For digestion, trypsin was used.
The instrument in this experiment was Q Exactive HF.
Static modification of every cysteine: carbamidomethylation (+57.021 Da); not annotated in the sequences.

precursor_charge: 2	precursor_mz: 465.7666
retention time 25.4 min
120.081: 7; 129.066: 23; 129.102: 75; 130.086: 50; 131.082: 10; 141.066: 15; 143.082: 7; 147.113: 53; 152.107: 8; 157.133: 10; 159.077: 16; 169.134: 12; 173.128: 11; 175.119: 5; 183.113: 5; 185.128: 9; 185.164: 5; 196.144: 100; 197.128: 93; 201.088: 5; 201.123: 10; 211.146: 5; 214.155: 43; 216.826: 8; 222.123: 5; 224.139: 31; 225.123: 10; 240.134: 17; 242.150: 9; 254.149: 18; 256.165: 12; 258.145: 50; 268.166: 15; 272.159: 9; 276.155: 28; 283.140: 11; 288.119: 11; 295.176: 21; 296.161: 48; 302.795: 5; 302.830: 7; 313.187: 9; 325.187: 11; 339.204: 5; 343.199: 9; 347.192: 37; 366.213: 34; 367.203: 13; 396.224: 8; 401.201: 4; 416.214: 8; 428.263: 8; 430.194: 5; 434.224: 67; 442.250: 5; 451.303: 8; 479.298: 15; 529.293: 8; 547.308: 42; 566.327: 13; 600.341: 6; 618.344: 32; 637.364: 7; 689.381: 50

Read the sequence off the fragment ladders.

At charge 2+, a precursor m/z of 465.7666 gives a neutral mass of 929.519 Da.

y fragments, read from the C-terminus, starting with one water and one proton (19.018):
y1 147.113: +128.095 = K
y2 276.155: +129.042 = E
y3 347.192: +71.037 = A
y4 434.224: +87.032 = S
y5 547.308: +113.084 = L/I
y6 618.344: +71.036 = A
y7 689.381: +71.037 = A
Remaining mass between the last y ion and MH+: 241.14 = a gap, perhaps L/I + Q

Starting from a proton (1.007), the b series reads from the N-terminus:
b2 242.150: +241.143 = a gap, perhaps L/I + Q
b3 313.187: +71.037 = A

The steps fix [241.143]AALSAEK, where a mass stands for residues that they leave open. Leu and Ile weigh the same, so both are written L.

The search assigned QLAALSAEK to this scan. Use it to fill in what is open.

- QL: calculated 241.143, observed 241.143
Whole peptide: calculated 929.518 Da, measured 929.519.

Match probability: 99%
Peak assignments: 129.102 (y1-H2O); 130.086 (y1-NH3); 131.082 (SA-CO internal); 141.066 (SA-H2O internal); 143.082 (AA internal); 147.113 (y1); 157.133 (LA-CO internal); 159.077 (SA internal); 173.128 (LS-CO internal); 183.113 (LS-H2O internal); 185.128 (LA internal); 201.088 (AE internal); 201.123 (LS internal); 214.155 (a2); 224.139 (b2-H2O); 225.123 (b2-NH3); 242.150 (b2); 254.149 (ALS-H2O internal); 256.165 (LAA internal); 258.145 (y2-H2O); 272.159 (ALS internal); 276.155 (y2); 288.119 (SAE internal); 295.176 (b3-H2O); 296.161 (b3-NH3); 313.187 (b3); 343.199 (AALS internal); 347.192 (y3); 366.213 (b4-H2O); 401.201 (LSAE internal); 416.214 (y4-H2O); 434.224 (y4); 479.298 (b5-H2O); 529.293 (y5-H2O); 547.308 (y5); 566.327 (b6-H2O); 600.341 (y6-H2O); 618.344 (y6); 637.364 (b7-H2O); 689.381 (y7)